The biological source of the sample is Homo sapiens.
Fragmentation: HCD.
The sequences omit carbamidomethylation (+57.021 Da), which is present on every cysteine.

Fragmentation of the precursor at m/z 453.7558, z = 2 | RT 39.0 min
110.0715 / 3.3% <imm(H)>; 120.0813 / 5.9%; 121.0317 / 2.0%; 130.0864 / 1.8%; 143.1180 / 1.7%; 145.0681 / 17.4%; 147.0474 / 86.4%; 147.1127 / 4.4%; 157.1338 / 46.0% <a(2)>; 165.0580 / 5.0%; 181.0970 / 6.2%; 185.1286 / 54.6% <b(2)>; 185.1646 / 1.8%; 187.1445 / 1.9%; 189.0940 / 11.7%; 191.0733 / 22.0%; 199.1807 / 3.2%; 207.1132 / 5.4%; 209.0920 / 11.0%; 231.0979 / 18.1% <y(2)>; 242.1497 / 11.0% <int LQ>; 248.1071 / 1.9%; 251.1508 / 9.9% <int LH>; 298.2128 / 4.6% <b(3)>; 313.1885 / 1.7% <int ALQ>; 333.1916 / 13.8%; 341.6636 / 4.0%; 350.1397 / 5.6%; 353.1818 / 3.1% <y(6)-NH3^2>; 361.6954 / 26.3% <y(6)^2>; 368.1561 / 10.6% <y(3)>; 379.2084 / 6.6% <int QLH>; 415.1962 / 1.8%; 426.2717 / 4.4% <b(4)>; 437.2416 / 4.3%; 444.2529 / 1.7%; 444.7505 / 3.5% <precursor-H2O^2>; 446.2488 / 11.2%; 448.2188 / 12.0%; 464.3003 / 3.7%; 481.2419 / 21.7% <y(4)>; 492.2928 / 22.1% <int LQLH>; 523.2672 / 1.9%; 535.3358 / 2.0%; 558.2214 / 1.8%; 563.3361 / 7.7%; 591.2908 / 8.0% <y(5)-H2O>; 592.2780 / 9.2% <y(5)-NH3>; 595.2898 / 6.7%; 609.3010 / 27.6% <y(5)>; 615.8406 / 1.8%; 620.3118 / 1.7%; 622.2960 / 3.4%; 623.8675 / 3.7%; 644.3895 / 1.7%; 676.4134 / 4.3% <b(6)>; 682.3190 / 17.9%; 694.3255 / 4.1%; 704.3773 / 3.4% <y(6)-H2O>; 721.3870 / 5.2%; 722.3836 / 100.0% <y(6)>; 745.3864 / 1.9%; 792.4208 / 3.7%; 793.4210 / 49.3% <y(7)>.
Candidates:
1. LALQLHPD (confidence 99%)
Bond coverage: 6 of 7 | Taxon: Homo sapiens | Measured neutral mass: 905.497 Da | Order not shown by the fragments: P7-D8